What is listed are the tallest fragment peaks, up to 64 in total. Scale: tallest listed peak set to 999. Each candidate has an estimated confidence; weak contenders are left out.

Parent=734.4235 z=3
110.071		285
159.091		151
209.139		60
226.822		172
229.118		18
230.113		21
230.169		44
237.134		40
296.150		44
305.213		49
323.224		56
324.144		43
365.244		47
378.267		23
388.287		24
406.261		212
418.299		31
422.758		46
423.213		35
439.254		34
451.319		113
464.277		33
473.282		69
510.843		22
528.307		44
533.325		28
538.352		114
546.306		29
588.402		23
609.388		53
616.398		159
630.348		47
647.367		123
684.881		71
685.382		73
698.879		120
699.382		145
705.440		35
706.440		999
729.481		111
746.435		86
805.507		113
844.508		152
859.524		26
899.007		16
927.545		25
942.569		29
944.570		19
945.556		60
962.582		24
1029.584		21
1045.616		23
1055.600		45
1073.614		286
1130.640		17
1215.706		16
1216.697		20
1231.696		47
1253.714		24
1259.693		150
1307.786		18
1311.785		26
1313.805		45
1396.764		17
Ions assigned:
| m/z | ion |
|---|---|
| 451.319 | y1 +K(+304.21) |
| 538.352 | y2 +S |
| 609.388 | y3 +A |
| 706.440 | y4 +P |
| 805.507 | y5 +V |
| 942.569 | y6 +H |
| 406.261 | b1 +(+304.21)-T |
| 616.398 | b3 +PL |
| 729.481 | b4 +L |
| 844.508 | b5 +D |
| 945.556 | b6 +T |
| 1073.614 | b7 +Q |
| 1259.693 | b8 +W |
| 1396.764 | b9 +H |
| 698.879 | b9 2+ |
| 927.545 | b6-H2O |
| 1055.600 | b7-H2O |
| 378.267 | a1 |
| 588.402 | a3 |
| 1045.616 | a7 |
| 1231.696 | a8 |
| 209.139 | internal HV-CO |
| 229.118 | internal LD |
| 230.113 | internal TQ |
| 237.134 | internal HV |
| 296.150 | internal WH-CO |
| 324.144 | internal WH |
| 423.213 | internal WHV |
| 439.254 | internal PLLD |
| 110.071 | imm. H |
| 159.091 | imm. W |
| 305.213 | cleaved tag |
| 699.382 | b9 2+ 13C |
Best hit: (+304.21)-TPLLDTQWHVPASK(+304.21)
Estimated confidence: almost certain, 99%
Also possible: none in contention
Modifications: a TMTpro tag on the N-terminus and a TMTpro tag on K14
Mass error: -0.7 ppm
Bonds covered: 12 of 13
From protein: YeeE/YedE family protein (Bd1304, Q6MNF3)
Residues: 71-84
Taxon: Bdellovibrio bacteriovorus
Precursor neutral mass: 2200.249 Da
Stretches of unproven order: P2-L3

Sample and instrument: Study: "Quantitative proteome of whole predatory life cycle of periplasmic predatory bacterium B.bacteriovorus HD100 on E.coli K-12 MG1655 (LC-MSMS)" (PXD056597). The sample material stems from Bdellovibrio bacteriovorus HD100. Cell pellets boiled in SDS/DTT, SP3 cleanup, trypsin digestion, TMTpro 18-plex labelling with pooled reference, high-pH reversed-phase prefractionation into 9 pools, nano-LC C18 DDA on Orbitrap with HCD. Experimental condition: strain: HD100 and K-12 MG1655; material: cell pellet; genotype: wild type; medium: Ca/HEPES buffer. Proteins were digested with trypsin. The instrument was Orbitrap Fusion Lumos.